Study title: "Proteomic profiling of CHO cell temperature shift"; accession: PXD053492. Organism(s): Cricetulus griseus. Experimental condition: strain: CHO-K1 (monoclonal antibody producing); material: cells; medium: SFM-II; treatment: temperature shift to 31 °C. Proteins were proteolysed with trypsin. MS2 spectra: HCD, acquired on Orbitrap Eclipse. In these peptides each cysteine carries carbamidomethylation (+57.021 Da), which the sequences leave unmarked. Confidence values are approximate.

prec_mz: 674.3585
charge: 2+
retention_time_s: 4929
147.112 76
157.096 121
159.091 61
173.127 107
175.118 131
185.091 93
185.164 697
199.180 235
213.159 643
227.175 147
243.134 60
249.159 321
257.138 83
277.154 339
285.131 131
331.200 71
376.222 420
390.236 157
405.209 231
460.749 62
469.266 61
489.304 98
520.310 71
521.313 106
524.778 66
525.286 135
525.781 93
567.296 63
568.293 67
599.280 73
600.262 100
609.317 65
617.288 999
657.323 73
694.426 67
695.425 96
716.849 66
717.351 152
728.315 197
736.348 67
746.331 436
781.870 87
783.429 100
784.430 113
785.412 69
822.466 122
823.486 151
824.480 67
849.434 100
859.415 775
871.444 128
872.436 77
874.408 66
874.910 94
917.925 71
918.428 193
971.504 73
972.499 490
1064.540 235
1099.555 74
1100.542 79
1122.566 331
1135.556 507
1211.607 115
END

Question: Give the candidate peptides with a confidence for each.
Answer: VLYLLEPDSGNK
Probability: 0.99
Other contenders: none

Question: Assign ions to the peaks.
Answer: y1 (147.112) | a2 (185.164) | int(LL-CO) (199.180) | b2 (213.159) | int(LL) (227.175) | int(LE) (243.134) | int(LY-CO) (249.159) | int(LY) (277.154) | b3 (376.222) | int(LYL) (390.236) | y4 (405.209) | b4 (489.304) | y6-H2O (599.280) | y6-NH3 (600.262) | y6 (617.288) | y7-H2O (728.315) | y7 (746.331) | y8 (859.415) | y9 (972.499) | y10 (1135.556)

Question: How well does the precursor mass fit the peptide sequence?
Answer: Calculation gives m/z 674.3614, hence an error of -4.3 ppm.

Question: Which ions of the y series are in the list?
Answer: y1, y4, y6, y7, y8, y9 and y10.

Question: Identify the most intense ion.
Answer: m/z 617.288 is identified as y6, representing the last 6 residues (PDSGNK), charge 1+.